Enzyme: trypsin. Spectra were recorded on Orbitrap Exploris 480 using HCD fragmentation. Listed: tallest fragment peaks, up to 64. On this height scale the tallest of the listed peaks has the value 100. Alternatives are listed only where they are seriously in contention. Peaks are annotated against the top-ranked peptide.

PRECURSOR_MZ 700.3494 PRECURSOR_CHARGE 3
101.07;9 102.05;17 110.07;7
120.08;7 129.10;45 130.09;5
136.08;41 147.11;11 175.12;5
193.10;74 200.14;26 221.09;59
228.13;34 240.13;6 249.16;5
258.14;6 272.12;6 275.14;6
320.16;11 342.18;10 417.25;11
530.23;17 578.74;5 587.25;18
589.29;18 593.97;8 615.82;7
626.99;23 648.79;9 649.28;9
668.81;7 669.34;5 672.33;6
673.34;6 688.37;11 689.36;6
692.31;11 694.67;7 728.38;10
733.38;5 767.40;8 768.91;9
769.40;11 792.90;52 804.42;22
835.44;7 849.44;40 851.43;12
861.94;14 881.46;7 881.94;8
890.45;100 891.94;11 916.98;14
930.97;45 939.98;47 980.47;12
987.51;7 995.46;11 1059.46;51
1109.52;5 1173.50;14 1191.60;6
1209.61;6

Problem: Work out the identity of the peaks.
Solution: 147.11: y1; 417.25: y4; 589.29: y6; 688.37: y7; 851.43: y8; 980.47: y9; 1209.61: y11; 733.38: y13++; 768.91: y14++; 804.42: y15++; 861.94: y16++; 593.97: y17+++; 939.98: y18++; 626.99: y18+++; 221.09: b2; 320.16: b3; 129.10: y1-H2O; 130.09: y1-NH3; 258.14: y2-NH3; 1191.60: y11-H2O; 881.94: y17-NH3++; 930.97: y18-H2O++; 193.10: a2; 694.67: precursor-NH3+++; 272.12: int(VGD); 101.07: immonium Q; 102.05: immonium E; 136.08: immonium Y

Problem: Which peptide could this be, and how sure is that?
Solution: GYVGDAAQKTKEYVGDAAQK - 0.99